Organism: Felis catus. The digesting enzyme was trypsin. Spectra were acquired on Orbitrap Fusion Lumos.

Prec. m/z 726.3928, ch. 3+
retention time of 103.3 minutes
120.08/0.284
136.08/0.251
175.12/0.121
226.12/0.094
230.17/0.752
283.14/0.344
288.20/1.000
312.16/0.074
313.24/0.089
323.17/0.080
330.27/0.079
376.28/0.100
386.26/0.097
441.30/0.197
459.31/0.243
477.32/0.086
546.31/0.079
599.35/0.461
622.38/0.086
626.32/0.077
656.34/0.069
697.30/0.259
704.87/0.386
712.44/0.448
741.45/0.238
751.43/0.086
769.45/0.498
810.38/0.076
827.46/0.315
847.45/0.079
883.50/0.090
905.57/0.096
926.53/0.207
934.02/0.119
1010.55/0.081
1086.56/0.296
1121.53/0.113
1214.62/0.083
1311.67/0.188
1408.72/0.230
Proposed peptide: FYTK[+229.1629]PPQC[+57.0215]VDIPVDLR
How sure: very high, 99%
Molecular formula: C97[13C]4H158N23[15N]O27S
Monoisotopic mass: 2176.1554 Da
Matched intensity: 90%
Backbone bonds with an ion: 12 of 15
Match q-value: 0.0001
Protein: Secreted frizzled-related protein 1 (SFRP1, A0ABI7XWQ5)
Position in protein: 51-66
Taxon: Felis catus
Annotated peaks:
120.08/0.284 = imm. F
136.08/0.251 = imm. Y
175.12/0.121 = y1
226.12/0.094 = internal-PQ
230.17/0.752 = cleaved tag
283.14/0.344 = a2
288.20/1.000 = y2
312.16/0.074 = internal-PVD
313.24/0.089 = ?
323.17/0.080 = internal-PPQ
330.27/0.079 = ?
376.28/0.100 = ?
386.26/0.097 = ?
441.30/0.197 = internal-TK[+229.1629]-H2O
459.31/0.243 = internal-TK[+229.1629]
477.32/0.086 = ?
546.31/0.079 = b7++
599.35/0.461 = y5
622.38/0.086 = internal-YTK[+229.1629]
626.32/0.077 = b8++
656.34/0.069 = y11++
697.30/0.259 = internal-PPQC[+57.0215]VD
704.87/0.386 = y12++
712.44/0.448 = y6
741.45/0.238 = a4
751.43/0.086 = b4-H2O
769.45/0.498 = b4
810.38/0.076 = ?
827.46/0.315 = y7
847.45/0.079 = ?
883.50/0.090 = y13++
905.57/0.096 = ?
926.53/0.207 = y8
934.02/0.119 = y14++
1010.55/0.081 = ?
1086.56/0.296 = y9
1121.53/0.113 = ?
1214.62/0.083 = y10
1311.67/0.188 = y11
1408.72/0.230 = y12